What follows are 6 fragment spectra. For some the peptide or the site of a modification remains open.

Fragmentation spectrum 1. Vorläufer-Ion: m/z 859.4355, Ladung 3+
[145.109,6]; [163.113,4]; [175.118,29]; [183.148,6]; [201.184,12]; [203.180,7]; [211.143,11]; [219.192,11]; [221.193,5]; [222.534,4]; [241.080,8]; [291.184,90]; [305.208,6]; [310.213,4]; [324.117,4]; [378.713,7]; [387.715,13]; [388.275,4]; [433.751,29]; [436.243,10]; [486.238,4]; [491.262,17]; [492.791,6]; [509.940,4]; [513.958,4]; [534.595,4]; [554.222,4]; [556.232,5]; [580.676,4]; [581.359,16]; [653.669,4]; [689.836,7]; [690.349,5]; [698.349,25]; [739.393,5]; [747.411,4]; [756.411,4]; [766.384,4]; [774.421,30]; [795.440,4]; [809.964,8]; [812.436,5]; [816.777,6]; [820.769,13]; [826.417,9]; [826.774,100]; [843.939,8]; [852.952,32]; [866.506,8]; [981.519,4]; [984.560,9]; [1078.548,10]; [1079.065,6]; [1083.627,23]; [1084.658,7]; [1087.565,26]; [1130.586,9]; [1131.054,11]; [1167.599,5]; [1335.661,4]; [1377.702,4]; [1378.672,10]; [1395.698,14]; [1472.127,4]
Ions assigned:
ion	m/z
y1 +R	175.118
y4 +HLR	581.359
y4²⁺	291.184
y7²⁺ +AVD	433.751
y8 +D	981.519
y8²⁺	491.262
y12	1395.698
y12²⁺	698.349
y15²⁺ +PLV	852.952
b9²⁺	690.349
y12-NH3	1378.672
y12-NH3²⁺	689.836
y15-H2O²⁺	843.939
b2-H3PO4	241.080
b4-H3PO4	774.421
b4-H3PO4²⁺	387.715
b5-H3PO4²⁺	436.243
b6-H3PO4	984.560
b6-H3PO4²⁺	492.791
b7-H3PO4	1083.627
p-H3PO4³⁺	826.774
internal-PL-CO	183.148
internal-PL	211.143
internal-PLV	310.213
Candidates:
  [+42.0106]-S[+79.9663]ETK[+304.2054]PLVPTTDDAVDHLRR (very likely, 95%)
  [+42.0106]-SET[+79.9663]K[+304.2054]PLVPTTDDAVDHLRR (long shot, 5%)
Chemical formula: C100[13C]7H179N31[15N]O39P
From protein: Uncharacterized protein (PTTT1_LOCUS27107, A0A8J9X4R0)
Species: Phaeodactylum tricornutum

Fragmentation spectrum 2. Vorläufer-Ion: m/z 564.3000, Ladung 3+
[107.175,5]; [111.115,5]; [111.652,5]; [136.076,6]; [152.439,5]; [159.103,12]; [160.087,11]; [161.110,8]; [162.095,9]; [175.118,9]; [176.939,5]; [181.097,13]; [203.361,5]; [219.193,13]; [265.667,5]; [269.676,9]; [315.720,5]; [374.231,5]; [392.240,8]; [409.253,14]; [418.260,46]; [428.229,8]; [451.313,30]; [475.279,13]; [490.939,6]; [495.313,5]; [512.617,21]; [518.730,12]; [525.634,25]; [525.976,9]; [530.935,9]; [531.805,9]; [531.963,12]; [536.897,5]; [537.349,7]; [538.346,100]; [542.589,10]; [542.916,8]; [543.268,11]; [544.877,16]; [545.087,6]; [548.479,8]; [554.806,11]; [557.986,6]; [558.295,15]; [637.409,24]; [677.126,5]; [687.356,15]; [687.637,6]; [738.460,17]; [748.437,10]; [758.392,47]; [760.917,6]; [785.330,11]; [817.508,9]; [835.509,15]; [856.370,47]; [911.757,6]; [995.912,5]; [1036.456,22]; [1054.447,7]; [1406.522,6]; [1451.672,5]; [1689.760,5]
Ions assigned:
ion	m/z
y1 +K[+304.2054]	451.313
y2 +S	538.346
y2²⁺	269.676
y3 +V	637.409
y4 +T	738.460
y5 +P	835.509
y5²⁺	418.260
b1 +[+304.2054]-S	392.240
b4 +T[+79.9663]PD	785.330
b5 +A	856.370
y5-H2O	817.508
y5-H2O²⁺	409.253
b2-H3PO4	475.279
b4-H3PO4	687.356
b5-H3PO4	758.392
b7-H2O	1036.456
p-H2O³⁺	558.295
Candidates:
  [+304.2054]-ST[+79.9663]PDAPTVSK[+304.2054] (very likely, 95%)
  [+304.2054]-S[+79.9663]TPDAPTVSK[+304.2054] (long shot, 5%)
Chemical formula: C56[13C]14H120N17[15N]2O26P
From protein: Uncharacterized protein (PTTT1_LOCUS13004, A0A8J9T219)
Species: Phaeodactylum tricornutum

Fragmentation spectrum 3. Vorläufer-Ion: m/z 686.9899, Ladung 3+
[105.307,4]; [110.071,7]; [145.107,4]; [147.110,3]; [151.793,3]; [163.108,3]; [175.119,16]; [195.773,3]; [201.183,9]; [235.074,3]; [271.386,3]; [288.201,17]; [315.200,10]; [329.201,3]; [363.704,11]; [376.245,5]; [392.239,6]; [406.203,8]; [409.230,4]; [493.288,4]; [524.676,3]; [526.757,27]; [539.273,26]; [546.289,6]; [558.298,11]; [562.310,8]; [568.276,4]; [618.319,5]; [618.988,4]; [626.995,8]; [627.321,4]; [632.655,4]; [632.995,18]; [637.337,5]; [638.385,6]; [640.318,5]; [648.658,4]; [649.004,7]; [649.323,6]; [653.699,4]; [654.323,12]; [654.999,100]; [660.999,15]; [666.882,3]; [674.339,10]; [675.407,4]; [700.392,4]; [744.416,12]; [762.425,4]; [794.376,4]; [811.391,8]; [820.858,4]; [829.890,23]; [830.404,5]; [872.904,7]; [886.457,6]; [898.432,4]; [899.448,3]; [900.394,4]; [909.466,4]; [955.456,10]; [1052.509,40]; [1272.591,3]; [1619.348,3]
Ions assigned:
ion	m/z
y1 +R	175.119
y2 +L	288.201
y4 +EE	546.289
y5 +Q	674.339
y6 +H	811.391
y6²⁺	406.203
y7 +S	898.432
y8 +G	955.456
y9 +P	1052.509
y9²⁺	526.757
b1 +[+304.2054]-S	392.239
b2 +T	493.288
y6-NH3	794.376
b3-H3PO4	562.310
b4-H3PO4	675.407
b5-H3PO4	762.425
b6-H3PO4	909.466
p-H3PO4³⁺	654.323
Imm-H	110.071
Candidates:
  [+304.2054]-STS[+79.9663]LSM[+15.9949]PGSHQEELR (likely, 65%)
  [+304.2054]-STSLS[+79.9663]M[+15.9949]PGSHQEELR (long shot, 30%)
From protein: Inositol hexakisphosphate and diphosphoinositol-pentakisphosphate kinase (PHATR_46684, B5Y3G0)
Species: Phaeodactylum tricornutum

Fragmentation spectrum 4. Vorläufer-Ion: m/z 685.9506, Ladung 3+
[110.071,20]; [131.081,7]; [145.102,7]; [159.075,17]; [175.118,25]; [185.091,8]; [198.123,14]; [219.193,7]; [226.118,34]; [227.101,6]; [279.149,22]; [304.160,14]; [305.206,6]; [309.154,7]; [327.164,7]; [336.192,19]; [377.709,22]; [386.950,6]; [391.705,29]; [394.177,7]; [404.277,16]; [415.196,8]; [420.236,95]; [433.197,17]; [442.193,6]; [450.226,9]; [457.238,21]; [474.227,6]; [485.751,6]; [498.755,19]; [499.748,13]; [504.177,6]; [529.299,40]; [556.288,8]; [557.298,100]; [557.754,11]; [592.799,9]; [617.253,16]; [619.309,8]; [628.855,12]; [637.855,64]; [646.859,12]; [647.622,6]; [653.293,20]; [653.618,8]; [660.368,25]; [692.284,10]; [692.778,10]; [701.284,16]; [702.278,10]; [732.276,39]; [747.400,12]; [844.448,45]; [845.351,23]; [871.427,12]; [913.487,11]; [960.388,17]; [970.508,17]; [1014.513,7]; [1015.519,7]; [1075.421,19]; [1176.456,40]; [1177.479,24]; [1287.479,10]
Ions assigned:
ion	m/z
y1 +R	175.118
y2 +E	304.160
y3 +E	433.197
b1 +[+304.2054]-D	420.236
b2 +H	557.298
b2²⁺	279.149
b4²⁺ +PQ	391.705
b6²⁺ +TD	499.748
y3-H2O	415.196
y5-H3PO4	617.253
y6-H3PO4	732.276
y7-H3PO4	845.351
y8-H3PO4	960.388
y9-H3PO4	1075.421
y10-H3PO4	1176.456
y12-H3PO4²⁺	701.284
a2	529.299
p-H3PO4³⁺	653.293
internal-PQ-CO	198.123
internal-PQ	226.118
internal-PQT-H2O	309.154
internal-PQT	327.164
internal-PQTD	442.193
Imm-H	110.071
Candidates:
  [+304.2054]-DHPQTDDIDS[+79.9663]DEER (near certain, 99%)
Chemical formula: C72[13C]7H123N23[15N]O38P
From protein: S1 motif domain-containing protein (PHATRDRAFT_47879, B7G582)
Species: Phaeodactylum tricornutum

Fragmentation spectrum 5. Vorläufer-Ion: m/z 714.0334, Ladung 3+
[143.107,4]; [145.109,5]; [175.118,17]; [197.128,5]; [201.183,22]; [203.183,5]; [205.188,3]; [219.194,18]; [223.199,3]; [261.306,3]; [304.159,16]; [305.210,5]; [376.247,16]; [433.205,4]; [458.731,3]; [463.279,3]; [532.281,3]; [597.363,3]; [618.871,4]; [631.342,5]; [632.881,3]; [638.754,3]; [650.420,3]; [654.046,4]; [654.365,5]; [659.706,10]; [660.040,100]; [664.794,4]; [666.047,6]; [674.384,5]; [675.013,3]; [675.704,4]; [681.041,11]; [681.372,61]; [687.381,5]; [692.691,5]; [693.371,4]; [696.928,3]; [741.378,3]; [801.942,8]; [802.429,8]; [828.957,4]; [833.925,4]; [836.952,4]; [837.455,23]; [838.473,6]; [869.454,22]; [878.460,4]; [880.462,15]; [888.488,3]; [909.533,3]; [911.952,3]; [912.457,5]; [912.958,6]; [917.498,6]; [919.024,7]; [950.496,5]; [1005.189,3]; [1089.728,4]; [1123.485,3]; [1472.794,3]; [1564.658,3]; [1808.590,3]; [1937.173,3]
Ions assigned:
ion	m/z
y1 +R	175.118
y2 +E	304.159
y3 +E	433.205
y5 +VV	631.342
b1 +[+304.2054]-A	376.247
b2 +S	463.279
y12-H3PO4²⁺	833.925
b7-H3PO4²⁺	632.881
p-H3PO4³⁺	681.372
intact tag	305.210
Candidates:
  [+304.2054]-ASVSK[+304.2054]S[+79.9663]NM[+15.9949]VVEER (toss-up, 60%)
  [+304.2054]-ASVS[+79.9663]K[+304.2054]SNM[+15.9949]VVEER (toss-up, 40%)
From protein: ADP,ATP carrier protein (PTTT1_LOCUS27470, A0A8J9S6X2)
Species: Phaeodactylum tricornutum

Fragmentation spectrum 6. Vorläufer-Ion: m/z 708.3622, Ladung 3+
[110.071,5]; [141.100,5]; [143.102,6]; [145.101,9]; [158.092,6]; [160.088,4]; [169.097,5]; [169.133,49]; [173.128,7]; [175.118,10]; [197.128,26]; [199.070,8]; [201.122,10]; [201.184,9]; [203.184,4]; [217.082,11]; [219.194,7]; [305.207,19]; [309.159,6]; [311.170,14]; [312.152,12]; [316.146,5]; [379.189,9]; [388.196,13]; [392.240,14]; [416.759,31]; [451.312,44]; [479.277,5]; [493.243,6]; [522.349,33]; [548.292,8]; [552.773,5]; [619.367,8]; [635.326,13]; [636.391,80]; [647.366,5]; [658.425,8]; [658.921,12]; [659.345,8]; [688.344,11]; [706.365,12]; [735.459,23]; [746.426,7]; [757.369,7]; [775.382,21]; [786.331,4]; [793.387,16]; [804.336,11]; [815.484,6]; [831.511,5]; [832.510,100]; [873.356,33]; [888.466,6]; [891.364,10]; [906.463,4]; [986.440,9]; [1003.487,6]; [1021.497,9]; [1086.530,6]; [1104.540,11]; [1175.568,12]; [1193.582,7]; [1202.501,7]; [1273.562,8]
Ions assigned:
ion	m/z
y1 +K[+304.2054]	451.312
y2 +A	522.349
y3 +N	636.391
y4 +V	735.459
y5 +P	832.510
y5²⁺	416.759
b1 +[+304.2054]-S	392.240
b5	804.336
b6 +S	891.364
y3-NH3	619.367
y5-NH3	815.484
b3-H3PO4	548.292
b4-H3PO4	635.326
b5-H3PO4	706.365
b5-H2O	786.331
b6-H3PO4	793.387
b6-H2O	873.356
b7-H2O	986.440
b8-H3PO4	1021.497
b9-H2O	1202.501
b10-H3PO4	1193.582
internal-AP-CO	141.100
internal-AP	169.097
internal-PV-CO	169.133
internal-SL-CO	173.128
internal-PV	197.128
internal-SL	201.122
internal-PVN	311.170
internal-SLD	316.146
intact tag	305.207
Candidates:
  [+304.2054]-SSS[+79.9663]SASLDTAPVNAK[+304.2054] (likely, 80%)
  [+304.2054]-SS[+79.9663]SSASLDTAPVNAK[+304.2054] (long shot, 10%)
  [+304.2054]-SSSS[+79.9663]ASLDTAPVNAK[+304.2054] (long shot, 10%)
From protein: Uncharacterized protein (PHATRDRAFT_49838, B7GC08)
Species: Phaeodactylum tricornutum

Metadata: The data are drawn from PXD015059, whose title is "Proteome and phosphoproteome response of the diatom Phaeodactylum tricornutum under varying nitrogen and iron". The sample is from Phaeodactylum tricornutum. Proteins were subjected to digestion with trypsin. Acquisition instrument: LTQ Orbitrap Velos.